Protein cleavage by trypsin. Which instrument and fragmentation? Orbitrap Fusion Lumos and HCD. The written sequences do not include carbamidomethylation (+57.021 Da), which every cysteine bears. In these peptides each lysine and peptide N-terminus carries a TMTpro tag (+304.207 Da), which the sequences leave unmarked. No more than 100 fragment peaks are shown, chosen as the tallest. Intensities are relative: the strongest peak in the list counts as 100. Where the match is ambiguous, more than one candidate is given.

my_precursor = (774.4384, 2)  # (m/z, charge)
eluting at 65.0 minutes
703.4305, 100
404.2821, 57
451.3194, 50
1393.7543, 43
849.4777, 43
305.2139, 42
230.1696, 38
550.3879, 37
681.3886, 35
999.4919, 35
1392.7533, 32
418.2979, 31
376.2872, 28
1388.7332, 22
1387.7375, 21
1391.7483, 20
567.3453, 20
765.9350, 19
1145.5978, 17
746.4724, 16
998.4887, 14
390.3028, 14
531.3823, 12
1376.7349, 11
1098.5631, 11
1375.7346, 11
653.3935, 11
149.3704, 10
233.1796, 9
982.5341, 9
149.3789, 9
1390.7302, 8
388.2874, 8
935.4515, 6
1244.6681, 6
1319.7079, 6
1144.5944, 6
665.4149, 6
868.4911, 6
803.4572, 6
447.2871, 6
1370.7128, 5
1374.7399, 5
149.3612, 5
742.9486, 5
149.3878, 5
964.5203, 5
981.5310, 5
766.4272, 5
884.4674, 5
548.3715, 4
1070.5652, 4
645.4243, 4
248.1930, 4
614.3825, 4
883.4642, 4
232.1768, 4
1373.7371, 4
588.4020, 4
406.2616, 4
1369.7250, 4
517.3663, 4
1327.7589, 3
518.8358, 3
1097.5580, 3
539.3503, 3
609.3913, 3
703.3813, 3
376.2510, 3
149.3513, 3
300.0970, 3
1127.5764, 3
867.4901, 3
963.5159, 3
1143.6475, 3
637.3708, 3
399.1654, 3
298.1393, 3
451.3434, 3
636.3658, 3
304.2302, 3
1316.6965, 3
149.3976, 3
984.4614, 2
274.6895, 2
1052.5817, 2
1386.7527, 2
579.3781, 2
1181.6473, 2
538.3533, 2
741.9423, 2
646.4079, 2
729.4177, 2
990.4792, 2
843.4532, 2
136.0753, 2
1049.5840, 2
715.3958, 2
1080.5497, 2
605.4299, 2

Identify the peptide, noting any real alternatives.
VYNW[Oxidation]DVK
P(correct): 0.90

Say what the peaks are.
[(404.28, "b1"), (451.32, "y1"), (849.48, "y4-H2O"), (305.21, "intact tag"), (550.39, "y2"), (681.39, "b3"), (376.29, "a1"), (567.35, "b2"), (998.49, "b5"), (653.39, "a3"), (1144.59, "y6"), (665.41, "y3"), (981.53, "y5"), (883.46, "b4"), (1097.56, "b6"), (539.35, "a2"), (1127.58, "y6-NH3"), (867.49, "y4"), (963.52, "y5-H2O"), (136.08, "imm(Y)")]

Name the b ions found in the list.
b1, b2, b3, b4, b5 and b6.

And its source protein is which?
Prefoldin subunit 3 (VBP1, P61758), residues 179 to 185.

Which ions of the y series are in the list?
y1, y2, y3, y4, y5 and y6.